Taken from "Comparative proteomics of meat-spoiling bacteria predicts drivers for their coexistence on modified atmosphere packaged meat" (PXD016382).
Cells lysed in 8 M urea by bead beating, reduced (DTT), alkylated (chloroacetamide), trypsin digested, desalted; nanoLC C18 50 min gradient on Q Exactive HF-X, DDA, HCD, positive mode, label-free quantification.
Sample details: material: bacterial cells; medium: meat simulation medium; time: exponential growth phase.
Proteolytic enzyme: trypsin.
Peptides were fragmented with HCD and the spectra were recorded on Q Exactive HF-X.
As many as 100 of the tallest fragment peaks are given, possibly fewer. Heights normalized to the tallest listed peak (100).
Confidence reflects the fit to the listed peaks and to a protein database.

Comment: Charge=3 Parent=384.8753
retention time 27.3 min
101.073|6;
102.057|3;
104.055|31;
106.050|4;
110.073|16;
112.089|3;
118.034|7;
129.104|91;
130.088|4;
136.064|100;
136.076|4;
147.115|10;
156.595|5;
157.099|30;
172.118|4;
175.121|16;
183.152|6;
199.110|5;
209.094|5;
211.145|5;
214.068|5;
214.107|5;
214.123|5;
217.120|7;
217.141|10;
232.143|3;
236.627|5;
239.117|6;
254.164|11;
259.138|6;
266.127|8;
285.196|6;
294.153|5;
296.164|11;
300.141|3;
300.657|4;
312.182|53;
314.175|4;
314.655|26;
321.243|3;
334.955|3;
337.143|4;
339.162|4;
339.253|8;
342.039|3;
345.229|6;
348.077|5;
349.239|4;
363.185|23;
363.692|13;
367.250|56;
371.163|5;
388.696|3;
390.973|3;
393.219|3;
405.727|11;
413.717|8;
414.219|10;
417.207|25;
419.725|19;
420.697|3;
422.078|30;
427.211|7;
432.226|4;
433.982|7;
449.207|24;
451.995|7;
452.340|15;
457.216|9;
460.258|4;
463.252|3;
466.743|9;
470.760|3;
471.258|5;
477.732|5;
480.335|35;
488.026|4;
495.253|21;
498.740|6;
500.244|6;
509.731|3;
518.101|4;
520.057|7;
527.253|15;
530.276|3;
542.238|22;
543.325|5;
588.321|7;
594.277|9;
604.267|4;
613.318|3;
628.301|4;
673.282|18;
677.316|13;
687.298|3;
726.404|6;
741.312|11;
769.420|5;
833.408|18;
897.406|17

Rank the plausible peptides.
* RPIIMDDHR (prob. 99%)

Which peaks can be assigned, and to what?
104.06: imm M | 110.07: imm H | 112.09: imm R-NH3 | 156.60: y2(2+) | 175.12: y1 | 214.11: y3(2+) | 254.16: b2 | 312.18: y2 | 337.14: y5(2+) | 339.25: a3 | 349.24: b3-H2O | 367.25: b3 | 427.21: y3 | 452.34: a4 | 480.34: b4 | 542.24: y4 | 673.28: y5 | 726.40: b6
Further peaks fit a co-eluting peptide: VGVGVM[Oxidation]HYM[Oxidation]K (3+), giving 147.12: y1 | 157.10: b2 | 294.15: y2 | 457.22: y3 | 594.28: y4 | 741.31: y5 | 897.41: y7